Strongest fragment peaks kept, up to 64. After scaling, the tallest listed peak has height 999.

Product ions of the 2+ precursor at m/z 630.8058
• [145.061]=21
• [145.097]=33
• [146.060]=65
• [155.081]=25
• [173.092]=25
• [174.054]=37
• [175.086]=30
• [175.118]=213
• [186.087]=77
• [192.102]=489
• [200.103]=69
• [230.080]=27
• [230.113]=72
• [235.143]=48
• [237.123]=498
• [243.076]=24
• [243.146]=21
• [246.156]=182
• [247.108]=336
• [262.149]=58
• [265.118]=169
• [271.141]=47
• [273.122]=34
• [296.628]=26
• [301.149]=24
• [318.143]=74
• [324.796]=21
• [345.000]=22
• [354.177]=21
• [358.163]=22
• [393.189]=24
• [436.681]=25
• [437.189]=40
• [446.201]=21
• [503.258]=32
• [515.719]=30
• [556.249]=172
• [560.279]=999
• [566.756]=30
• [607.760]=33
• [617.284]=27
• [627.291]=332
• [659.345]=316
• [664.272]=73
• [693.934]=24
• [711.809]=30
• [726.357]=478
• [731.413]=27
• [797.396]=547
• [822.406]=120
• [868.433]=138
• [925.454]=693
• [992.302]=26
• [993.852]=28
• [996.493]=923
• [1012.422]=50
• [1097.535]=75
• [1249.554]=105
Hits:
- YTAGAAVAYMSR | 99%
Mods: none | Error: +0.2 ppm | Explained intensity: 60% | Backbone bonds with an ion: 10 of 11 | Taxon: Caenorhabditis elegans | Observed mass: 1259.597 Da
Fragment matches:
145.097 TA-CO internal
155.081 TA-H2O internal
173.092 TA internal
175.118 y1
200.103 AGA internal
230.113 TAG internal
237.123 a2
247.108 b2-H2O
262.149 y2
265.118 b2
271.141 AGAA internal
301.149 TAGA internal
318.143 b3-H2O
393.189 y3
446.201 b5-H2O
556.249 y4
627.291 y5
726.357 y6
797.396 y7
925.454 y9
996.493 y10
1097.535 y11

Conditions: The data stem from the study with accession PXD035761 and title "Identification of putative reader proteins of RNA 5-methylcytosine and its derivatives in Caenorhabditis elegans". The biological material was derived from Caenorhabditis elegans. Recorded for this sample: material: whole worm lysate, RNA bait pulldown; time: gravid adult; medium: NGM plates with E. coli HB101. Digestion of the proteins employed trypsin. Data were collected on Q Exactive. Multiply charged fragments may be listed at their singly charged m/z, since the data were charge-deconvoluted.